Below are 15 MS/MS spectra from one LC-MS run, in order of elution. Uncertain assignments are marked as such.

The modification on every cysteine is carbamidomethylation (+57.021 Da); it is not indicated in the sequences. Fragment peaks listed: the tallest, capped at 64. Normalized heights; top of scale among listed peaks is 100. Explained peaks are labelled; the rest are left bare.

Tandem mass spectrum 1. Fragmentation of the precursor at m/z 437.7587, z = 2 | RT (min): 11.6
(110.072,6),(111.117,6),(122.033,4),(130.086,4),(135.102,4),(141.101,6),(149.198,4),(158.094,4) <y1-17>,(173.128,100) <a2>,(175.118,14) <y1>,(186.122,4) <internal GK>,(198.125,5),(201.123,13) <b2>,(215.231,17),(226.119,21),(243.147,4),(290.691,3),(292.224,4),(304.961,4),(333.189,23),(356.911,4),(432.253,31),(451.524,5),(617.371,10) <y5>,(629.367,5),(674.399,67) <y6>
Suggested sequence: ISGKKGER (unlikely, 35%) or anything else (likely, 65%)

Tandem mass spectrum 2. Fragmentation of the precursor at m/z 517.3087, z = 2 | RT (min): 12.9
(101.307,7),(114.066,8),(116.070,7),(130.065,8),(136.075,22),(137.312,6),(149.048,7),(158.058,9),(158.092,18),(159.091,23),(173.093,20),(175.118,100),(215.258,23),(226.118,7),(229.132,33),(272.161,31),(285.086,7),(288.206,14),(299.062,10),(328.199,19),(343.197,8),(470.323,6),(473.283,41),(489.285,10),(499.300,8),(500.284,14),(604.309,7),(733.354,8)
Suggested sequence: no confident match

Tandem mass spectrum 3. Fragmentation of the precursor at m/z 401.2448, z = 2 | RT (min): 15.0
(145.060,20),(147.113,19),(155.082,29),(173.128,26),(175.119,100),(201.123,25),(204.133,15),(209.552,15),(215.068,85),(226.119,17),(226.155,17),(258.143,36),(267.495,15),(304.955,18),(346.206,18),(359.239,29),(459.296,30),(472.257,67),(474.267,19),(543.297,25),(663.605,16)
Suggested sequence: no confident match

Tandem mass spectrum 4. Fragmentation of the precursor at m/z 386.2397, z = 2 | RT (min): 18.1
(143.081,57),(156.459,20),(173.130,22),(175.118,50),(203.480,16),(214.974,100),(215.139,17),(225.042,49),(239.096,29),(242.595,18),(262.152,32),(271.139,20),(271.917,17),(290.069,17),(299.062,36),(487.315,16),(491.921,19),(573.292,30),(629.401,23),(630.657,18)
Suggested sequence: no confident match

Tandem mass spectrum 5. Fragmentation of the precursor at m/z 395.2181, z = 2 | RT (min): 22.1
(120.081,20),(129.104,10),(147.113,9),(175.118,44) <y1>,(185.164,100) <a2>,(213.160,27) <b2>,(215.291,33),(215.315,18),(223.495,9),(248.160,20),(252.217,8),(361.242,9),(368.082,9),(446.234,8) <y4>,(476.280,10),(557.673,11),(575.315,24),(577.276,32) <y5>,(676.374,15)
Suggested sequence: LVMVGDR (possible, 55%) or anything else (possible, 45%)

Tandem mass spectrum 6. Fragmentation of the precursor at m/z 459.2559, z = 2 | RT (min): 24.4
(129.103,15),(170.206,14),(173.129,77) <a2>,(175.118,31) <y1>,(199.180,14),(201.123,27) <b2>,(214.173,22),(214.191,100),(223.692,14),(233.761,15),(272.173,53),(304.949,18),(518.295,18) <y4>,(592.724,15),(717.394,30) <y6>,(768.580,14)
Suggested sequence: SLAQTLER (possible, 50%) or anything else (possible, 50%)

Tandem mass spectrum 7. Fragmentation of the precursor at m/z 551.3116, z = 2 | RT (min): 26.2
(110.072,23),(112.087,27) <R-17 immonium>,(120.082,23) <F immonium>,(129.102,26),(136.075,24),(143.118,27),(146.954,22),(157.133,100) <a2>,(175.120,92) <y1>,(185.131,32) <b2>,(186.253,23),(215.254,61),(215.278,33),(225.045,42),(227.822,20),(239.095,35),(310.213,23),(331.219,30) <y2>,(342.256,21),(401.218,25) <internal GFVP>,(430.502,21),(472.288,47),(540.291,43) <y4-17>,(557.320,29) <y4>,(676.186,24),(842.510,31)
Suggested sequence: ALGGFVPERR (likely, 70%) or anything else (unlikely, 30%)

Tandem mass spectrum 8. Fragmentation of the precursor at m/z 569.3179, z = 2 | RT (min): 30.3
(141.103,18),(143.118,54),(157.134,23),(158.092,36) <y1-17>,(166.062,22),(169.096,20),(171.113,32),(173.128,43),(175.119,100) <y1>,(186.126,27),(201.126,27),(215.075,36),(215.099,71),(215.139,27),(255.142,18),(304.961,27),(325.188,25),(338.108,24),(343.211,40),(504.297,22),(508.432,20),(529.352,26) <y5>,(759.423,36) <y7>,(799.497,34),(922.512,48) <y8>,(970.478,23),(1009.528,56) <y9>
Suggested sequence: KSYTEALIGR (probable, 90%)
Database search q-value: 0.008

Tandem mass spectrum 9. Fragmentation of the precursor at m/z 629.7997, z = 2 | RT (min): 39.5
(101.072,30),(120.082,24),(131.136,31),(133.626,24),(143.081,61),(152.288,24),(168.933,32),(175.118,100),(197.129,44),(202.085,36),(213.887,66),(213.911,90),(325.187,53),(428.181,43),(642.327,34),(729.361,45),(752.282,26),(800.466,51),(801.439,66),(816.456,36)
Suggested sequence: unassigned

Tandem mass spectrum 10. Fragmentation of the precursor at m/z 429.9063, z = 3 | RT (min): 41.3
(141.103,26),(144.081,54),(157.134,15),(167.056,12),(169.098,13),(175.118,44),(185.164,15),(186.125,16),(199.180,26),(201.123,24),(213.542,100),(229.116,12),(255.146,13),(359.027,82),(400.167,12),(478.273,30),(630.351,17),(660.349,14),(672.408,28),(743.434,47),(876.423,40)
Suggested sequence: none found

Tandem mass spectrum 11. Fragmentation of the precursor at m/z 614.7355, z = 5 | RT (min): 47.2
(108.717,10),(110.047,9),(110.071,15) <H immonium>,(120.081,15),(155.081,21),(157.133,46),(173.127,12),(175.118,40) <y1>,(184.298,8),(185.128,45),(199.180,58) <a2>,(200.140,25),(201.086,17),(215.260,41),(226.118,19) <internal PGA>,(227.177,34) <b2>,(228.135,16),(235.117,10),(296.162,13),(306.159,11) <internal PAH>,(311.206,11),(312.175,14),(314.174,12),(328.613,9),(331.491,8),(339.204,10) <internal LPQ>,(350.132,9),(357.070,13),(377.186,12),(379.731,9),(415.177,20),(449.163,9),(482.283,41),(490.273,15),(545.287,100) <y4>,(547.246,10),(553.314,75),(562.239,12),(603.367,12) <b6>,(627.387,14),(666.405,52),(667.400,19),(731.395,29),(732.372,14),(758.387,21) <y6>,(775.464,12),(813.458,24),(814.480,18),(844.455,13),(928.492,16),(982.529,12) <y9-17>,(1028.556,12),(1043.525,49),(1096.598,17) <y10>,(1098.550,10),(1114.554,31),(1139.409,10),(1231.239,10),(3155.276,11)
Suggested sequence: ILAPAHLPQEQSQRPGHIPGAINVPWSR (possible, 60%) or anything else (possible, 40%)

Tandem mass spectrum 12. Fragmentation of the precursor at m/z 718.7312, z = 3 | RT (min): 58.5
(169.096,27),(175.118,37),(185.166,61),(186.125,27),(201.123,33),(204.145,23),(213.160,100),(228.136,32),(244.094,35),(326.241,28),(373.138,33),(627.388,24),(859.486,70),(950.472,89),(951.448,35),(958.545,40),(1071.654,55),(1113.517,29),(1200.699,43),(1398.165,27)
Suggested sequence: no peptide assigned

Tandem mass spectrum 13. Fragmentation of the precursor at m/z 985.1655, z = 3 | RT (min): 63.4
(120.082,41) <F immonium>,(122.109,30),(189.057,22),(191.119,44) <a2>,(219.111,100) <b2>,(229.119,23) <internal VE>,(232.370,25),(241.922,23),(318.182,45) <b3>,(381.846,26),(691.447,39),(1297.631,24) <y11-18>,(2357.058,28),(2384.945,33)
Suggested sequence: AFVEFDPEHTVIRPVPDSTDWQVIR (possible, 40%) or anything else (possible, 60%)

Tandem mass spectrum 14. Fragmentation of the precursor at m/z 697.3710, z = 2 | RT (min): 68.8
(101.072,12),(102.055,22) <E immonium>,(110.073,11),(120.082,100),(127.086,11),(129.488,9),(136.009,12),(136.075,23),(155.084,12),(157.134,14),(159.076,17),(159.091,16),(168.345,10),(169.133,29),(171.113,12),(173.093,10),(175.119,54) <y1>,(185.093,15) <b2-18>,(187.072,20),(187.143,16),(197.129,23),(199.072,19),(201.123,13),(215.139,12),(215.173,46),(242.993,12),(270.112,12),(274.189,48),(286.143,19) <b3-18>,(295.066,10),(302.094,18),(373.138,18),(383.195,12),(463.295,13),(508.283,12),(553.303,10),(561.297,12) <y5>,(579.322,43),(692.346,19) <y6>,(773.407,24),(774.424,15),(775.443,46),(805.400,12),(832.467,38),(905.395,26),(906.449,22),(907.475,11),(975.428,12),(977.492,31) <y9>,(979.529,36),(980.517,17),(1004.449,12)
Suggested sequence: TTTLATIMSEIGR (possible, 60%) or anything else (possible, 40%)

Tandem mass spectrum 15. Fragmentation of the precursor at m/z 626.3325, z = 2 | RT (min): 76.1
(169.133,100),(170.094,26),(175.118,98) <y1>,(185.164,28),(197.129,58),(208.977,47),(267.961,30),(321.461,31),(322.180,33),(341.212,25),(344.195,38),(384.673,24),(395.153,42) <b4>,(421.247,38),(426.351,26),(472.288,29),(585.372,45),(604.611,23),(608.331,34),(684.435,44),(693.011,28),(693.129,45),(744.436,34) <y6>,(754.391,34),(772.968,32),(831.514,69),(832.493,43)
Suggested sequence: [Gln->pyro-Glu]-QPADLVEEVLR (unlikely, 35%) or anything else (likely, 65%)

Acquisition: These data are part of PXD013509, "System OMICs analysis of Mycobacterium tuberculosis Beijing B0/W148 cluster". Sample organism: Mycobacterium tuberculosis. The sample: material: cells; medium: Middlebrook 7H9 with OADC; extract: whole-cell lysate, in-gel trypsin digest. The digest was prepared with trypsin. Measurements were performed with Q Exactive as the instrument.